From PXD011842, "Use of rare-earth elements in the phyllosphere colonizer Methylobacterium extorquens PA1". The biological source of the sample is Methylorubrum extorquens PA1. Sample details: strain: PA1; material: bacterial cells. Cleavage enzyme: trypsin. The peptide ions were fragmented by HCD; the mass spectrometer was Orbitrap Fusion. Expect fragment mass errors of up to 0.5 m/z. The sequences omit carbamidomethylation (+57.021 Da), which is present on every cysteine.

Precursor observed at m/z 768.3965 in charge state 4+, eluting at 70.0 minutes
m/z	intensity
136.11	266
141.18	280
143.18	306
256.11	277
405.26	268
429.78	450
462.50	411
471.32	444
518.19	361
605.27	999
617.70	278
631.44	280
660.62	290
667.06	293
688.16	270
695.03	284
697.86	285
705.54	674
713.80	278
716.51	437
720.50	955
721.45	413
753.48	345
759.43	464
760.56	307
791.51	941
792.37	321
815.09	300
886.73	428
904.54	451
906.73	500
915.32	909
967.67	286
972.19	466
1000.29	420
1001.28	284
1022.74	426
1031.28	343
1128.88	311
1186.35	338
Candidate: GLPASGFAGGNVTIPHKEAAYQLADSLTER, 90%
Modifications: none; Cleavages seen: 9 of 29; Protein match: Shikimate dehydrogenase (NADP(+)) (aroE, A0AAX3WLM5); Position in protein: 50-79; Organism: Methylorubrum extorquens
Ion assignments: {"y3": 405.26, "y4": 518.19, "y5": 605.27, "y6": 720.50, "y7": 791.51, "y8": 904.54, "y16^2+": 915.32, "y20^2+": 1128.88, "y28^3+": 967.67, "a2": 143.18, "Y immonium": 136.11, "y6 iso1": 721.45, "y7 iso1": 792.37}